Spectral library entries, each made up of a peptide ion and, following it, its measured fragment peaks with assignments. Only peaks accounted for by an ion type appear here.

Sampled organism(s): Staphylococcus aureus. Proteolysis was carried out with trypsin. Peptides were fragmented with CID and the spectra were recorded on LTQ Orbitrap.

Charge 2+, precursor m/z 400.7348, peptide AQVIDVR
626.350=2 "b6"
601.367=100 "y5"
527.283=20 "b5"
502.299=49 "y4"
412.255=4 "b4"
392.222=19 "precursor-NH3^2"
391.726=2 "precursor-H2O^2"
389.215=9 "y3"
384.260=1 "a4"
365.217=3 "y6^2"
299.172=36 "b3"
274.188=26 "y2"
200.103=45 "b2"
183.077=12 "b2-NH3"
175.119=2 "y1"
Confidence: 99%

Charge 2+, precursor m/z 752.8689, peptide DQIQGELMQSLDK
1358.624=11 "b12"
1261.646=30 "y11"
1243.602=11 "b11"
1148.563=65 "y10"
1131.531=14 "y10-NH3"
1043.484=37 "b9"
1020.504=100 "y9"
963.484=11 "y8"
915.424=23 "b8"
898.404=4 "b8-NH3"
897.409=3 "b8-H2O"
834.440=31 "y7"
784.385=13 "b7"
767.362=5 "b7-NH3"
744.362=32 "precursor-NH3^2"
743.864=16 "precursor-H2O^2"
721.356=34 "y6"
671.300=14 "b6"
654.274=9 "b6-NH3"
653.289=3 "b6-H2O"
631.327=22 "y11^2"
590.315=25 "y5"
573.290=3 "y5-NH3"
542.257=6 "b5"
485.236=13 "b4"
462.257=34 "y4"
375.224=4 "y3"
357.178=19 "b3"
262.140=6 "y2"
244.093=18 "b2"
Confidence: 99%

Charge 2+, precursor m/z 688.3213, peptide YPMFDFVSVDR
1212.569=8 "y10"
1201.523=8 "b10"
1115.519=65 "y9"
984.479=80 "y8"
900.399=13 "b7"
837.410=72 "y7"
737.333=4 "int PMFDFV"
722.384=40 "y6"
679.317=11 "precursor-H2O^2"
654.259=21 "b5"
606.790=100 "y10^2"
575.315=25 "y5"
558.263=6 "y9^2"
539.233=7 "b4"
511.238=13 "a4"
491.196=8 "int PMFD"
476.247=29 "y4"
394.143=4 "int MFD"
392.164=6 "b3"
376.169=5 "int PMF"
374.153=5 "b3-H2O"
261.124=7 "b2"
233.128=5 "a2"
Confidence: 99%

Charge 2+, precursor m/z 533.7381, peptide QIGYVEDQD
933.433=67 "b8"
805.374=21 "b7"
690.346=100 "b6"
605.244=29 "y5"
561.304=84 "b5"
524.734=49 "precursor-H2O^2"
506.173=36 "y4"
489.147=29 "y4-NH3"
462.237=18 "b4"
377.131=42 "y3"
360.105=29 "y3-NH3"
244.093=13 "y2-H2O"
Confidence: 99%